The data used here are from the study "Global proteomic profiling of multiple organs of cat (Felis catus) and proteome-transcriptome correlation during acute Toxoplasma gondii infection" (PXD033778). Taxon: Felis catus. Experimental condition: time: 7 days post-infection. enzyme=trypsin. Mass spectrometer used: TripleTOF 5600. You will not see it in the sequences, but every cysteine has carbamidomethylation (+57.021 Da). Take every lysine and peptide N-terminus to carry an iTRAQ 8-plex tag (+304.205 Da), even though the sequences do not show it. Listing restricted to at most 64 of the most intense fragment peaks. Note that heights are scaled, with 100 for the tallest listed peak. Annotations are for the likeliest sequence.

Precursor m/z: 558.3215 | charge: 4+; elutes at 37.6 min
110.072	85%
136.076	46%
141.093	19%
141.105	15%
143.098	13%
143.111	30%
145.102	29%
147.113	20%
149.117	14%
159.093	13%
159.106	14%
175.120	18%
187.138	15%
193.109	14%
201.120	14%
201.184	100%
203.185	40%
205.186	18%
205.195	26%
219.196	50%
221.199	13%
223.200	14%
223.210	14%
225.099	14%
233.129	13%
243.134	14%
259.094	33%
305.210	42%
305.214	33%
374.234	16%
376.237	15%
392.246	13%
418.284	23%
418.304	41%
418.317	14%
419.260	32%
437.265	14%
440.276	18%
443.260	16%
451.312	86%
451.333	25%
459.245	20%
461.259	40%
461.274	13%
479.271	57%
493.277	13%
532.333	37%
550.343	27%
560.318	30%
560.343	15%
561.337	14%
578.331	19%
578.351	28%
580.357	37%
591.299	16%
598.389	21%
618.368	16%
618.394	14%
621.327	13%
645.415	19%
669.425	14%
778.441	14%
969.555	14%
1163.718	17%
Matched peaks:
* 451.312 = y1 +K
* 580.357 = y2 +E
* 392.246 = b1 +S
* 479.271 = b2 +S
* 578.351 = b3 +V
* 461.259 = b2-H2O
* 560.343 = b3-H2O
* 550.343 = a3
* 110.072 = imm H
* 136.076 = imm Y
* 305.210 = whole tag
Interpretation: SSVVGGFVSHYLLEK
Conf.: probable
Also possible: none
Mods: only the fixed ones; Chemical formula: C89[13C]14H164N24[15N]2O28; Calculated mass: 2229.2619 Da; Intensity explained: 30%; Bond coverage: 5 of 14; Protein's organism: Felis catus